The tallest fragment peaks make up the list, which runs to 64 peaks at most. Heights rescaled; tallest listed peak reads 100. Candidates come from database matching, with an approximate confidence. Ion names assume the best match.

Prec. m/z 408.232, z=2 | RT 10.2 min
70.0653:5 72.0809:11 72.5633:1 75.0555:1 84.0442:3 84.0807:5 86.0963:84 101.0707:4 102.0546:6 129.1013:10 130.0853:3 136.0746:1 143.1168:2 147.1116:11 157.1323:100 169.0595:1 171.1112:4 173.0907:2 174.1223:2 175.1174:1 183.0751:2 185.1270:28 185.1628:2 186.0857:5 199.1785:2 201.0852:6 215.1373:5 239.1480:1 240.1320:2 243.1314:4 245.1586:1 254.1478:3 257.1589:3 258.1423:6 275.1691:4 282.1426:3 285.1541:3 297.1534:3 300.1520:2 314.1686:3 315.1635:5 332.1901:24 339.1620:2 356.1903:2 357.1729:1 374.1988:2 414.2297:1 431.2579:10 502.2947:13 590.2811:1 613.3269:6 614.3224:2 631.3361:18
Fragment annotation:
147.1116	y(1)
275.1691	y(2)
332.1901	y(3)
431.2579	y(4)
502.2947	y(5)
631.3361	y(6)
185.1270	b(2)
314.1686	b(3)
129.1013	y(1)-H2O
130.0853	y(1)-NH3
257.1589	y(2)-H2O
258.1423	y(2)-NH3
315.1635	y(3)-NH3
414.2297	y(4)-NH3
613.3269	y(6)-H2O
157.1323	a(2)
143.1168	internal AV-CO
171.1112	internal AV
173.0907	internal EA-CO
183.0751	internal EA-H2O
186.0857	internal GQ
201.0852	internal EA
215.1373	internal LE-CO
243.1314	internal LE
282.1426	internal EAV-H2O
285.1541	internal VGQ
300.1520	internal EAV
356.1903	internal AVGQ
357.1729	internal EAVG
72.0809	Imm-V
84.0442	Imm-E-H2O
84.0807	Imm-K-NH3
86.0963	Imm-L/I
101.0707	Imm-Q
102.0546	Imm-E
Suggested sequence: ALEAVGQK [near certain]
Modified residues: none
Calculated monoisotopic mass: 814.4549 Da
Share of listed intensity explained: 92%
Backbone bonds with an ion: 6 of 7
Source protein: Putative Tol-Pal system protein YbgF (Modular protein) (NITMOv2_3694, A0A0K2GGL8)
Position in protein: 267-274
Protein's organism: Nitrospira moscoviensis
Neutral mass: 814.449 Da

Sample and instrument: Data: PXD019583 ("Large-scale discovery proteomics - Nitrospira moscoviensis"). The biological source of the sample is Nitrospira moscoviensis. Sample conditions: run type: fraction series; strain: M-1; genome: NZ_CP011801.1; material: cells; medium: NOB mineral salts medium with nitrite; setting: membrane bioreactor, steady state; extract: soluble protein fraction, high pH reversed-phase fractionated; fraction: high pH fraction 1. The digestion used trypsin. Instrument: Q Exactive.